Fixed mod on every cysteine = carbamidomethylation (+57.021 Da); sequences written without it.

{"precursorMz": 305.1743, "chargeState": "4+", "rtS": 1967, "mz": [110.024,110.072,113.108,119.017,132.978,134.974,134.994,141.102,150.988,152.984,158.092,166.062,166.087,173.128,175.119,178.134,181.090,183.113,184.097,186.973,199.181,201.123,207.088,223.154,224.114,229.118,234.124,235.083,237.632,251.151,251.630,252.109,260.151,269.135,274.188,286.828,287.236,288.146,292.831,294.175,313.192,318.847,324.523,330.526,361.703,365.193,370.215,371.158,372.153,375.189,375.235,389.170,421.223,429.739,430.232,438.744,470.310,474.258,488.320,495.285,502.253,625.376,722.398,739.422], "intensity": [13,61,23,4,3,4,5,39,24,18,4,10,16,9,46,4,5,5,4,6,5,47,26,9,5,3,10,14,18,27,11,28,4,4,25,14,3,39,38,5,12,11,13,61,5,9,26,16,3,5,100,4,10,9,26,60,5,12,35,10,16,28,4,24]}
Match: DLLHNHLTVR
Reliability: secure
Modifications: none
Monoisotopic mass: 1216.6677 Da
Precursor error: +0.4 ppm
Taxon: Homo sapiens
Explained peaks:
- y1+, 175.12
- y2+, 274.19
- y3+, 375.24
- y4+, 488.32
- y5+, 625.38
- y5++, 313.19
- y6+, 739.42
- y6++, 370.22
- y7++, 438.74
- y7+++, 292.83
- y8++, 495.29
- y8+++, 330.53
- b2+, 229.12
- y1-NH3+, 158.09
- y4-H2O+, 470.31
- y6-NH3+, 722.40
- y6-NH3++, 361.70
- y7-H2O++, 429.74
- y7-NH3++, 430.23
- a2+, 201.12
- LH-CO internal, 223.15
- HN-CO internal, 224.11
- LH internal, 251.15
- HN internal, 252.11
- LHN internal, 365.19
- HNH internal, 389.17
- LHNH internal, 502.25
- imm H, 110.07

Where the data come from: Origin (species): Homo sapiens. Acquired with HCD fragmentation.